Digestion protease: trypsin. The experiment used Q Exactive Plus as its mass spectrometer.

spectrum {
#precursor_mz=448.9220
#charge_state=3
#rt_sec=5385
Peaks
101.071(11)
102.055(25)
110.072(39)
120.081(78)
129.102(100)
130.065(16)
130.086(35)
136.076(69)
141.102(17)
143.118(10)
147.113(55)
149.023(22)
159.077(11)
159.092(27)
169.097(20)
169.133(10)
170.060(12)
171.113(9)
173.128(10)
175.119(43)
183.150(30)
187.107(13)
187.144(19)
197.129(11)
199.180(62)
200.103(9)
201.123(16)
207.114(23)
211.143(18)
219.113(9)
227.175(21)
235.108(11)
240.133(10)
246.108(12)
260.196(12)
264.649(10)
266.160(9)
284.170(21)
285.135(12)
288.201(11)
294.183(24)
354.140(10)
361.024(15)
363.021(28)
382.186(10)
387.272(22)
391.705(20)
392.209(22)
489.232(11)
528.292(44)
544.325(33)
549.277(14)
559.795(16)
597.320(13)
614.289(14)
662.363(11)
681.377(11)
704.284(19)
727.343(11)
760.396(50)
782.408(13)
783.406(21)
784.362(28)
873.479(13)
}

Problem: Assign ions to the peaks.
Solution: 102.055 = imm(E); 110.072 = imm(H); 120.081 = imm(F); 129.102 = y1-H2O+; 130.086 = y1-NH3+; 147.113 = y1+; 199.180 = a2+; 227.175 = b2+; 246.108 = int(SGT); 260.196 = y2+; 354.140 = int(SEH); 544.325 = y4+; 559.795 = y10++; 760.396 = y6+; 873.479 = y7+

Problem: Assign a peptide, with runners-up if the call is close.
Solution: ILSGTISEHFIK
Chance of being right: 99%